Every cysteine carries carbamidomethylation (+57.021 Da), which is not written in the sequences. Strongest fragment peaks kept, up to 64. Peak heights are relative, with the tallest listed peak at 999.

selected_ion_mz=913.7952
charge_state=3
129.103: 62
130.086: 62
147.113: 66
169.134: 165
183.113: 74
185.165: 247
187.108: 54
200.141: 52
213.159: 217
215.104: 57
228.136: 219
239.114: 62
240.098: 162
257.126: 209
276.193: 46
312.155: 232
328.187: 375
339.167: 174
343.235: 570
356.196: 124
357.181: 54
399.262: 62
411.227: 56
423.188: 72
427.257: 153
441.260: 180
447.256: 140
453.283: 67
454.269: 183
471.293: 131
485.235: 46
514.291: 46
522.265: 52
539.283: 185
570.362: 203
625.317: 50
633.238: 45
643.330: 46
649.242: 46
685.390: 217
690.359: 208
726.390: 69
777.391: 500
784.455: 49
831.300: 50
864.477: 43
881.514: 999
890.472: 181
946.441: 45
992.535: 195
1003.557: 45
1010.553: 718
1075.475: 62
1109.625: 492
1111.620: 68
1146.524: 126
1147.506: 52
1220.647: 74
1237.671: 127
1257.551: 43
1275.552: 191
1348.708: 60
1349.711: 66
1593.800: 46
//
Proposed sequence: IVDVSESTDEAEVQQVEPVDVQPVK
Match probability: 0.99
Formula: C117H191N29O46
Precursor error: +5.1 ppm
Intensity explained: 76%
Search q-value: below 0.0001
Precursor neutral mass: 2738.364 Da
Assignments: 129.10: y1-H2O, 130.09: y1-NH3, 147.11: y1, 185.17: a2, 187.11: int(VS), 200.14: int(VQ-CO), 213.16: b2, 215.10: int(VD), 228.14: int(VQ), 257.13: int(QQ), 312.16: int(PVD), 328.19: b3, 343.24: y3, 356.20: int(VQQ), 399.26: a4, 411.23: int(PVDV), 427.26: b4, 441.26: y8²⁺, 453.28: y4-H2O, 454.27: y4-NH3, 471.29: y4, 485.24: int(EVQQ), 514.29: b5, 539.28: int(PVDVQ), 570.36: y5, 625.32: b6-H2O, 643.33: b6, 685.39: y6, 784.46: y7, 864.48: y8-NH3, 881.51: y8, 946.44: b9, 992.54: y9-H2O, 1010.55: y9, 1075.48: b10, 1109.63: y10, 1146.52: b11, 1220.65: y11-NH3, 1237.67: y11, 1257.55: b12-H2O, 1275.55: b12, 1348.71: y12-NH3, 1349.71: y12-NH3 iso1

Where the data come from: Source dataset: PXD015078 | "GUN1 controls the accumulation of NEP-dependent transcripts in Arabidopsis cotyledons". This sample is of Arabidopsis thaliana origin. Sample details: strain: Col-0; genotype: wild type; material: seedlings (cotyledons); treatment: none (no lincomycin); time: 6 days after sowing; extract: soluble protein fraction. Digestion enzyme: trypsin. The instrument in this experiment was Q Exactive.